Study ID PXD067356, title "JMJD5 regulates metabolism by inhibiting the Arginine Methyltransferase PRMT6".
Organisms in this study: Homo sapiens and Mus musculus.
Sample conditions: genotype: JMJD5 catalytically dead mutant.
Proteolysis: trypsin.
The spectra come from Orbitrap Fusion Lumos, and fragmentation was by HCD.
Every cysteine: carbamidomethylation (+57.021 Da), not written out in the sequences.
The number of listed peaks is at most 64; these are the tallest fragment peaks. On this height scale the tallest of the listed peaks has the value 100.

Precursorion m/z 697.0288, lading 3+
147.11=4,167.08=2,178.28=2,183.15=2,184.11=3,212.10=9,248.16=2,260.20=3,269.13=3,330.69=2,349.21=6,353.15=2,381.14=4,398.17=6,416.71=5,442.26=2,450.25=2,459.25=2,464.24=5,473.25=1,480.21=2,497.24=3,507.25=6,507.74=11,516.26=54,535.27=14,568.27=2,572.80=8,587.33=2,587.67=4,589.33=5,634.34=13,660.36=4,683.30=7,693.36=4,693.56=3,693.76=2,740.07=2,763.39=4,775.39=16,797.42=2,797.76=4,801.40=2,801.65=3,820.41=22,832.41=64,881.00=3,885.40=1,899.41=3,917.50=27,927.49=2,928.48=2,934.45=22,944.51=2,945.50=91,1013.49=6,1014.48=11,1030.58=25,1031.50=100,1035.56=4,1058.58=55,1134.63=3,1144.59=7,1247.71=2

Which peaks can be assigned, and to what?
1031.50 (y10); 945.50 (b8); 832.41 (b7); 1058.58 (b9); 516.26 (y10++); 917.50 (a8); 1030.58 (a9); 820.41 (y8); 934.45 (y9); 775.39 (b6); 535.27 (y5); 634.34 (y6); 507.74 (y10-NH3++); 1014.48 (y10-NH3); 212.10 (PN internal); 572.80 (y11++); 1144.59 (y11); 507.25 (y10-H2O++); 349.21 (y3); 398.17 (PNGE internal); 1013.49 (y10-H2O); 589.33 (b4); 464.24 (y4); 416.71 (b7++); 147.11 (y1); 660.36 (b5); 763.39 (y7); 269.13 (PNG internal); 497.24 (PNGEV internal); 184.11 (PN-CO internal); 248.16 (y2); 442.26 (b3); 568.27 (PNGEVA internal); 927.49 (b8-H2O); 330.69 (b5++); 473.25 (b8++)

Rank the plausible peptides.
RVWFADGILPNGEVADTTK (0.99)

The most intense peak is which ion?
Ion y10 is the peak at m/z 1031.50: the last 10 residues (PNGEVADTTK), charge 1+.

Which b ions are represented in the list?
b3, b4, b5, b6, b7, b8 and b9.

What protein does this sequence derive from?
Zinc finger FYVE domain-containing protein 16 (ZFYVE16, Q7Z3T8, Homo sapiens), residues 869 to 887 (not unique: other genes encoding it, 1).

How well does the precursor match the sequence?
Error in ppm: +0.3 (calculated m/z 697.0286).